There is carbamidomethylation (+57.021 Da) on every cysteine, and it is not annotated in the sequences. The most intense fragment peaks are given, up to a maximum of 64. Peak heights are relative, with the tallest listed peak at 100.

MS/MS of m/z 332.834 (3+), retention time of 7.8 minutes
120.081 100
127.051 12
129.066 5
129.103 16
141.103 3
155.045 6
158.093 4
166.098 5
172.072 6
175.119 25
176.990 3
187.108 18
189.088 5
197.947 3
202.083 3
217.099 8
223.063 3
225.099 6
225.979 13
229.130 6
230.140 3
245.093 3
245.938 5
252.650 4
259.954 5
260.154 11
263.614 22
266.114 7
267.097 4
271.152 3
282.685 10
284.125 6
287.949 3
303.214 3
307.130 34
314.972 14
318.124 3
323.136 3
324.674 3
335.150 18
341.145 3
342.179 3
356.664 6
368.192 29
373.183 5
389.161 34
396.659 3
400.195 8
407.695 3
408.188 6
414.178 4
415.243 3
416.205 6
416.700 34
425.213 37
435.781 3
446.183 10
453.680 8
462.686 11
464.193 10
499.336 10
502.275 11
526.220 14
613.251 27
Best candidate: FNSESTRR [99%]
Mods: none
Chemical formula: C40H65N15O15
Backbone bonds with an ion: 5 of 7
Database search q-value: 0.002
Fragment annotation: y1 +R (175.119), y4^2 +STR (260.154), y5^2 +E (324.674), y6^2 +S (368.192), y7^2 +N (425.213), y1-NH3 (158.093), y3-NH3 (415.243), y4-NH3 (502.275), y7-H2O^2 (416.205), y7-NH3^2 (416.700), b2-NH3 (245.093), F immonium (120.081)

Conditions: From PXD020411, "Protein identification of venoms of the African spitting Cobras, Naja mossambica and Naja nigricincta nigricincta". Organisms in this study: Naja mossambica and Naja nigricincta nigricincta. Experimental condition: material: venom; extract: unstained SDS-PAGE, in-gel trypsin digestion; method: DDA re-run with precursor exclusion list. The proteins underwent trypsin digestion.